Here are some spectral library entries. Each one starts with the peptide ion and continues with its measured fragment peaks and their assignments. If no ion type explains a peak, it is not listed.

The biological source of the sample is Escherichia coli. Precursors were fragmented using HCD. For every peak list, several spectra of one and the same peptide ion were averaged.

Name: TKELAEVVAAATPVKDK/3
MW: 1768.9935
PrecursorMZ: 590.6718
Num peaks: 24
129.102 999 y1-H2O
130.086 114 y1-NH3
147.113 179 y1
197.128 93 internal PV
201.087 105 internal AE
230.150 165 b2
293.681 123 y5++
325.223 120 internal PVK
386.215 94 b7++
390.235 171 y3
435.750 97 b8++
450.761 88 y9++
471.269 99 b9++
586.357 788 y5
672.355 303 b6
687.404 322 y6
758.442 404 y7
770.934 128 y15++
771.425 713 b7
829.479 451 y8
870.497 233 b8
900.515 629 y9
941.531 142 b9
999.583 234 y10
Probability correct: 0.99

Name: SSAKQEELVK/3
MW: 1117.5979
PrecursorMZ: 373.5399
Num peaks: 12
102.056 156 immonium E
129.103 999 y1-H2O
130.087 239 y1-NH3
147.077 186 a2
147.113 395 y1
175.072 80 b2
228.171 57 y2-H2O
246.182 80 y2
437.256 86 y7++
472.777 50 y8++
728.386 59 y6-NH3
745.411 113 y6
Probability correct: 0.99